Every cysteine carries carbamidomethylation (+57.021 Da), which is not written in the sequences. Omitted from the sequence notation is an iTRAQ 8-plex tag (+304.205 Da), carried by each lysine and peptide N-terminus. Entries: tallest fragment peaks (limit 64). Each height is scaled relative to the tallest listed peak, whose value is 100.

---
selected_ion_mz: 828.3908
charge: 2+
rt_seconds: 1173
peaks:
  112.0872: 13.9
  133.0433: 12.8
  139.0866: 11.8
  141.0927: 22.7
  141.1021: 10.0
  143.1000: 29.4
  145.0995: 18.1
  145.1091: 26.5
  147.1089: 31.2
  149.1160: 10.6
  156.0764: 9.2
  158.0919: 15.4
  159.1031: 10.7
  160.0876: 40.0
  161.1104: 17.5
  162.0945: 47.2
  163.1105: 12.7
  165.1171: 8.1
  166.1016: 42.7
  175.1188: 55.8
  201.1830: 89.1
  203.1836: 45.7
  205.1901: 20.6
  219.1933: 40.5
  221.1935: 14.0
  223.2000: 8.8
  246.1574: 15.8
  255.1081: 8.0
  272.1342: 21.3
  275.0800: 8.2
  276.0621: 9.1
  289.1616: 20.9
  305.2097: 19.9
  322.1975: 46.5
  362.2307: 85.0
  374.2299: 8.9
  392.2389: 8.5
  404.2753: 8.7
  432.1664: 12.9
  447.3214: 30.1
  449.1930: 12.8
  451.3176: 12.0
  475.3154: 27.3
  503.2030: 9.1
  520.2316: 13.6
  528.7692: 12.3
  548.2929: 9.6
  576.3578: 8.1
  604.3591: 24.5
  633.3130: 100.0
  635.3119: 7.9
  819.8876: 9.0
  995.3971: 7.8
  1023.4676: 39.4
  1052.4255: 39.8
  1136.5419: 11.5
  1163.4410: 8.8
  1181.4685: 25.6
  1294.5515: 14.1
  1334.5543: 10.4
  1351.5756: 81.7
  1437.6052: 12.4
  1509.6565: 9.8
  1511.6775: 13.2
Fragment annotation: 175.1188: y1+ +R; 289.1616: y2+ +N; 449.1930: y3+ +C; 520.2316: y4+ +A; 633.3130: y5+ +L; 995.3971: y8+ +SCD; 1052.4255: y9+ +G; 1181.4685: y10+ +E; 1294.5515: y11+ +L; 362.2307: b1+ +G; 475.3154: b2+ +L; 604.3591: b3+ +E; 1023.4676: b7+; 1136.5419: b8+ +L; 158.0919: y1-NH3+; 272.1342: y2-NH3+; 432.1664: y3-NH3+; 503.2030: y4-NH3+; 1163.4410: y10-H2O+; 447.3214: a2+; 576.3578: a3+; 819.8876: precursor-NH3++; 112.0872: imm. R-NH3; 133.0433: imm. C(cam); 305.2097: intact tag
Putative peptide: GLEGSCDLACNR
Assignment confidence: 0.99
Monoisotopic mass: 1654.7710 Da
Explained intensity: 43%
Neutral mass: 1654.767 Da

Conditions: The sample originates from Microcystis aeruginosa. Sample details: strain: FACHB-905; material: cells; medium: BG-11 with varied phosphorus; time: 7 days; mixed conditions: phosphorus 5.4 mg/L (2 replicates), 0.054 mg/L (3 replicates), 0 mg/L (3 replicates); fraction: SCX fraction 5. Protease: trypsin. Fragment spectra were generated by HCD and measured on Q Exactive HF.